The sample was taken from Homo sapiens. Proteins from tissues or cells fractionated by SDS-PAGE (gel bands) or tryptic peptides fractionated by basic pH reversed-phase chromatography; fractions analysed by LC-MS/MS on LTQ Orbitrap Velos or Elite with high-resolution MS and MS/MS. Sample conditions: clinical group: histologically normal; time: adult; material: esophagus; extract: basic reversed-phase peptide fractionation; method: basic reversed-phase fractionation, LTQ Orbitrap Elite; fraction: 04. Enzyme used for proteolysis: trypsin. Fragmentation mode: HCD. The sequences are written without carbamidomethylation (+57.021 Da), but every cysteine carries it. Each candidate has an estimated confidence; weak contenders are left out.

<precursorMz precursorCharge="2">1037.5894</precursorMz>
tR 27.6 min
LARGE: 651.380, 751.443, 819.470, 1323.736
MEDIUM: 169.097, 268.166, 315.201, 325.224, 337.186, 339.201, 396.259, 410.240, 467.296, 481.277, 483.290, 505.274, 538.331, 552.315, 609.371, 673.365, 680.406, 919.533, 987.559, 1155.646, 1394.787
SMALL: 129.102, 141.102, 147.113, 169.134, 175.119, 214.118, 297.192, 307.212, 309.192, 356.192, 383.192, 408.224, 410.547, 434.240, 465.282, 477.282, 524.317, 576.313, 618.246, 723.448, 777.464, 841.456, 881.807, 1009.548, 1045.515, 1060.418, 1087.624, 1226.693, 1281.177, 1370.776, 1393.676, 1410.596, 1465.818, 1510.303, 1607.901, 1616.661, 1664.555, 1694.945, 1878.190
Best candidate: KPVAAAAAAPAPAPAPAPAPAPAK - 90%
Modified residues: none; Formula: C96H156N26O25; Error: -4.5 ppm; Bond coverage: 15 of 23; Protein match: Myosin light chain 1/3, skeletal muscle isoform (MYL1, P05976); Taxon: Homo sapiens; Residues whose order the peaks leave open: K1-V3, P12-A13, P14-A15, P16-A17, P18-A19, P20-A21, P22-A23
Peak annotations:
* 147.113 = y1
* 315.201 = y3
* 483.290 = y5
* 651.380 = y7
* 819.470 = y9
* 987.559 = y11
* 1155.646 = y13
* 1226.693 = y14
* 1323.736 = y15
* 1394.787 = y16
* 1465.818 = y17
* 325.224 = b3
* 396.259 = b4
* 467.296 = b5
* 538.331 = b6
* 609.371 = b7
* 680.406 = b8
* 751.443 = b9
* 919.533 = b11
* 1087.624 = b13
* 129.102 = y1-H2O
* 297.192 = y3-H2O
* 307.212 = b3-H2O
* 723.448 = a9
* 141.102 = int(AP-CO)
* 169.097 = int(AP)
* 214.118 = int(AAA)
* 268.166 = int(PVA)
* 337.186 = int(APAP)
* 339.201 = int(PVAA)
* 410.240 = int(PVAAA)
* 434.240 = int(PAPAP)
* 481.277 = int(PVAAAA)
* 505.274 = int(PAPAPA)